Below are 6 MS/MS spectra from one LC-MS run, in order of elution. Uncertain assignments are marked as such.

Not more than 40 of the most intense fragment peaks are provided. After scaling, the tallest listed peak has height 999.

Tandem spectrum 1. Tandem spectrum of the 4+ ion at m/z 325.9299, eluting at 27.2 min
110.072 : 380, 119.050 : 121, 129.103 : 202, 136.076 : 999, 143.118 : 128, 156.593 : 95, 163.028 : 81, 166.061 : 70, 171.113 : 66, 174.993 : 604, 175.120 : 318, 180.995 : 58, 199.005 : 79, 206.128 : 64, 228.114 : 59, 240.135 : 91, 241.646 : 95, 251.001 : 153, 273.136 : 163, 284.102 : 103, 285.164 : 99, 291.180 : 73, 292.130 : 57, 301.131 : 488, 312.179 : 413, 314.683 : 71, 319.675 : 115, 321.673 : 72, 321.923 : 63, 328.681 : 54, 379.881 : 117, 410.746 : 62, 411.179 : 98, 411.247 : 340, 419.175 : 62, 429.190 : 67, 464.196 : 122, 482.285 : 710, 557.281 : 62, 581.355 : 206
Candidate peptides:
1. YHYQKVAVHR, probability 99%
Formula: C60H89N19O14 | Theoretical neutral mass: 1299.6836 Da | Bond coverage: 8 of 9 | Precursor neutral mass: 1299.690 Da
Peak identities: H immonium at 110.072 | Y immonium at 136.076 | int VA-CO at 143.118 | y2(2+) at 156.593 | int VA at 171.113 | y1 at 175.120 | y3(2+) at 206.128 | y4(2+) at 241.646 | a2 at 273.136 | y9(4+) at 285.164 | y5(2+) at 291.180 | int YQ at 292.130 | b2 at 301.131 | y2 at 312.179 | parent-NH3(4+) at 321.673 | parent-NH3(4+) M+1 at 321.923 | y9(3+) at 379.881 | y7-NH3(2+) at 410.746 | y3 at 411.247 | int HYQ at 429.190 | b3 at 464.196 | y4 at 482.285 | int HYQK at 557.281 | y5 at 581.355

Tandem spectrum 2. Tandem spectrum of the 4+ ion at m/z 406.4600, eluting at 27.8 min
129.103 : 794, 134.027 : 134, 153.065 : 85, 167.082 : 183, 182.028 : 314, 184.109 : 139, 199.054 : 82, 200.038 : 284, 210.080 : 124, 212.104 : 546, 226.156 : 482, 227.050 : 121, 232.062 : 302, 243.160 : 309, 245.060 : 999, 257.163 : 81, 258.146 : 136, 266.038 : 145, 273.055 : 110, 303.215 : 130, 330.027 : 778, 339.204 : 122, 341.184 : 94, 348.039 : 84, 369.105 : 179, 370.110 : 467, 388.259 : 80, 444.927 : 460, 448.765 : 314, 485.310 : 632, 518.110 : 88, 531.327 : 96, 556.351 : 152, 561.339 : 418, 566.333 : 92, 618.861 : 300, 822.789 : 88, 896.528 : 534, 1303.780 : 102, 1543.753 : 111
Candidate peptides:
1. EC(+57.02)PN(+0.98)PKPDKAPLQK, probability 90%
Formula: C70H115N19O23S | Theoretical neutral mass: 1621.8134 Da | Bond coverage: 6 of 13 | Precursor neutral mass: 1621.811 Da
Peak identities: y1-H2O at 129.103 | y4(2+) at 243.160 | y2-H2O at 257.163 | y2-NH3 at 258.146 | int PLQ at 339.204 | int N(+0.98)PK at 341.184 | y3 at 388.259 | y8(2+) at 448.765 | y4 at 485.310 | y5 at 556.351 | y10(2+) at 561.339 | int PKPDK at 566.333 | y11(2+) at 618.861 | y8 at 896.528

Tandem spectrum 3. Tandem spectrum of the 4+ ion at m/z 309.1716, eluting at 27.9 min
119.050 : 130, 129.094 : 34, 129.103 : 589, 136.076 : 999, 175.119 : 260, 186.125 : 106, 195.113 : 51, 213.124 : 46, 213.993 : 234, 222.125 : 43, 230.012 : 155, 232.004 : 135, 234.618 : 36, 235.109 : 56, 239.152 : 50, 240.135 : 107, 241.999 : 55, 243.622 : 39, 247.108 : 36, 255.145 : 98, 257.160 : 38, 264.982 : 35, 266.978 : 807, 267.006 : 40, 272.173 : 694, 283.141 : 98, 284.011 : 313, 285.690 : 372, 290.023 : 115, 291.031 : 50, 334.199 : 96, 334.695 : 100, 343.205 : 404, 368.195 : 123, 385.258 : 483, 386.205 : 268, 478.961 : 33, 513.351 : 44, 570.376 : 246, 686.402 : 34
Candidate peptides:
1. KQEYN(+0.98)GKIPR, probability 99%
Formula: C54H88N16O17 | Theoretical neutral mass: 1232.6513 Da | Bond coverage: 8 of 9 | Precursor neutral mass: 1232.657 Da
Peak identities: Y immonium at 136.076 | y1 at 175.119 | int GK at 186.125 | b2-H2O at 239.152 | b2-NH3 at 240.135 | y2-NH3 at 255.145 | b2 at 257.160 | y2 at 272.173 | y5(2+) at 285.690 | y6-NH3(2+) at 334.695 | y6(2+) at 343.205 | b3-H2O at 368.195 | y3 at 385.258 | b3 at 386.205 | y4 at 513.351 | y5 at 570.376

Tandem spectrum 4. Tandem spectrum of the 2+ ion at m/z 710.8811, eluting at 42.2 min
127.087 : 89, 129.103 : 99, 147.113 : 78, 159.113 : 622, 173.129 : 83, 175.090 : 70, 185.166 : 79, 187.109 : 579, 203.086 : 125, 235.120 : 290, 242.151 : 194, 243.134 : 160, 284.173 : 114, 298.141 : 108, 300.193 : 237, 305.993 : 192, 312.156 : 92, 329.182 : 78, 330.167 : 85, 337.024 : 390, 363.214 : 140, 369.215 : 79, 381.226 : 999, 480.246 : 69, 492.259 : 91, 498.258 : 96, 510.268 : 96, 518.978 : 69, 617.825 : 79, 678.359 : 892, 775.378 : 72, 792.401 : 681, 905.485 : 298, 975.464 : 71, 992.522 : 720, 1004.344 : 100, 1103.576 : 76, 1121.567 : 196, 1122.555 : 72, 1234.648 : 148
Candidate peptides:
1. SVLQ(+0.98)SINPAEPHK, probability 99%
Formula: C62H101N17O21 | Theoretical neutral mass: 1419.7358 Da | Bond coverage: 10 of 12 | Precursor neutral mass: 1419.748 Da
Peak identities: y1-H2O at 129.103 | y1 at 147.113 | a2 at 159.113 | b2 at 187.109 | int PH at 235.120 | int LQ(+0.98) at 243.134 | y2 at 284.173 | int PAE at 298.141 | b3 at 300.193 | int LQ(+0.98)S-H2O at 312.156 | int LQ(+0.98)S at 330.167 | y3-H2O at 363.214 | y3 at 381.226 | y4-H2O at 492.259 | b5-H2O at 498.258 | y4 at 510.268 | y11(2+) at 617.825 | y6 at 678.359 | y7-NH3 at 775.378 | y7 at 792.401 | y8 at 905.485 | y9 at 992.522 | y10 at 1121.567 | y11 at 1234.648

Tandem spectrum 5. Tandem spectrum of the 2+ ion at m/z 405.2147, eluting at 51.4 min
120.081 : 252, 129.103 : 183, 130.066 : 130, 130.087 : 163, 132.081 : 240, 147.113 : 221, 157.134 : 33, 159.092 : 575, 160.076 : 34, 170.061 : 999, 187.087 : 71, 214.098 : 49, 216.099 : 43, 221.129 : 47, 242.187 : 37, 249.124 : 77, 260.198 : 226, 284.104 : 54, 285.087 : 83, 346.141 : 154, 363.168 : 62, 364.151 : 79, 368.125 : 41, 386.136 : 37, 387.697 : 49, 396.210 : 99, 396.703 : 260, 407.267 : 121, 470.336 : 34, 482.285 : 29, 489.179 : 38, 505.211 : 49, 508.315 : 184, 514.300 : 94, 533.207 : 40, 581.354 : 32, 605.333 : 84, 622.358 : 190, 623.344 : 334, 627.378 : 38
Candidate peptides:
1. WN(+0.98)TFLK, probability 99%
Formula: C40H56N8O10 | Theoretical neutral mass: 808.4119 Da | Bond coverage: 5 of 5 | Precursor neutral mass: 808.415 Da
Peak identities: F immonium at 120.081 | y1-H2O at 129.103 | y1-NH3 at 130.087 | y1 at 147.113 | W immonium at 159.092 | int TF-CO at 221.129 | y2-H2O at 242.187 | int TF at 249.124 | y2 at 260.198 | b2-H2O at 284.104 | b2-NH3 at 285.087 | int N(+0.98)TF-H2O at 346.141 | int N(+0.98)TF at 364.151 | b3-NH3 at 386.136 | parent-H2O(2+) at 396.210 | parent-NH3(2+) at 396.703 | y3 at 407.267 | y4 at 508.315 | b4-NH3 at 533.207 | y5-H2O at 605.333 | y5 at 623.344

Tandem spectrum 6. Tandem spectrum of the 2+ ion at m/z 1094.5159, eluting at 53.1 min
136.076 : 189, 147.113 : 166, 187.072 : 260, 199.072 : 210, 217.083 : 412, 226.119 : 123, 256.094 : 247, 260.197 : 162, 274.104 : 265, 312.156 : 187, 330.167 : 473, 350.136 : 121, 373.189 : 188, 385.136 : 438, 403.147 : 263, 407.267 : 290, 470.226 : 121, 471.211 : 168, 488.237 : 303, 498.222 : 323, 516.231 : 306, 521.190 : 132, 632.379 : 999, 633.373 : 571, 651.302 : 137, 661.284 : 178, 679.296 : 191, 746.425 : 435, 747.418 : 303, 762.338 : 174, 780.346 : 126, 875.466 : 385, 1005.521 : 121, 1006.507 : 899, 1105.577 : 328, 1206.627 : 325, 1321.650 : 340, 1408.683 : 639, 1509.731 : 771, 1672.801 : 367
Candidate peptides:
1. GESELYTSDTVMQ(+0.98)NPQFIK, probability 80%
2. GESELYTSDTVMQN(+0.98)PQFIK, probability 15%
Precursor neutral mass: 2187.017 Da
Peak identities, taking the likeliest candidate: Y immonium at 136.076 | y1 at 147.113 | b2 at 187.072 | int ES-H2O at 199.072 | int ES at 217.083 | int PQ at 226.119 | b3-H2O at 256.094 | y2 at 260.197 | b3 at 274.104 | int SEL-H2O at 312.156 | int SEL at 330.167 | int PQF at 373.189 | b4-H2O at 385.136 | b4 at 403.147 | y3 at 407.267 | a5 at 488.237 | b5-H2O at 498.222 | b5 at 516.231 | y5 at 632.379 | a6 at 651.302 | b6-H2O at 661.284 | b6 at 679.296 | y6 at 746.425 | b7-H2O at 762.338 | b7 at 780.346 | y7 at 875.466 | y8 at 1006.507 | y9 at 1105.577 | y10 at 1206.627 | y11 at 1321.650 | y12 at 1408.683 | y13 at 1509.731 | y14 at 1672.801

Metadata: The analysed material came from Homo sapiens. The peptides come from proteins digested with trypsin. Which fragmentation method? HCD.